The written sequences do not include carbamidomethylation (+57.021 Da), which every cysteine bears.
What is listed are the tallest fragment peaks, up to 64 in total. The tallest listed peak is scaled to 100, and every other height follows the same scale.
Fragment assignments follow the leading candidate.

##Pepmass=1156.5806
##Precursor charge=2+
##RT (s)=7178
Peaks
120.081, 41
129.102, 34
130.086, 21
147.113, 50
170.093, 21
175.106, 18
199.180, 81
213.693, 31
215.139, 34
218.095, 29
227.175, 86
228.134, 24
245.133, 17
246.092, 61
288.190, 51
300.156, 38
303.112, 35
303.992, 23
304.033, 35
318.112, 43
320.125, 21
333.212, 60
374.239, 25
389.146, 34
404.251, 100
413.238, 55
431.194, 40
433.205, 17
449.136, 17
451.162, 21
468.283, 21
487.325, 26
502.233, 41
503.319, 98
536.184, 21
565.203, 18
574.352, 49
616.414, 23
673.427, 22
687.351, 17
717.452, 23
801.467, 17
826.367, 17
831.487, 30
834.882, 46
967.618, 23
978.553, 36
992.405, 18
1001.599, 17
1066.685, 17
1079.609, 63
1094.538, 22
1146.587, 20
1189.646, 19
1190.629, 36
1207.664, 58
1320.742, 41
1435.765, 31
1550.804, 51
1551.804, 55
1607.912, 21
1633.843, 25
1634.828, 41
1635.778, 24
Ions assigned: y1+ +K (147.113); y3+ +SV (333.212); y4+ +A (404.251); y5+ +V (503.319); y7+ +TI (717.452); y8+ +N (831.487); y9+ +F (978.553); y10+ +T (1079.609); y11+ +Q (1207.664); y12+ +I (1320.742); y13+ +D (1435.765); y14+ +N[Deamidated] (1550.804); b2+ +IL (227.175); b4+ +AD (413.238); b9+ (992.405); y1-H2O+ (129.102); y1-NH3+ (130.086); y11-H2O+ (1189.646); y11-NH3+ (1190.629); y15-CH4SO+ (1633.843); a2+ (199.180); int(TI) (215.139); int(LAD) (300.156); int(ADM) (318.112); int(ADMA) (389.146); int(LADM) (431.194); int(AM[Oxidation]N[Deamidated]D) (449.136); immonium F (120.081); y14+ isotope (1551.804)
Best match: ILADMAM[Oxidation]N[Deamidated]DIQTFNTIVASVK, probability 70% / ILADM[Oxidation]AMN[Deamidated]DIQTFNTIVASVK, probability 30%
Organism: Helicobacter cinaedi

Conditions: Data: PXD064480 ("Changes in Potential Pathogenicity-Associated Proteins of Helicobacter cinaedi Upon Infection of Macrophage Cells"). Sample organism: Helicobacter cinaedi CCUG 18818 = ATCC BAA-847. Experimental condition: strain: ATCC BAA-847. Peptides were produced with trypsin as the protease. These spectra were measured on Q Exactive HF.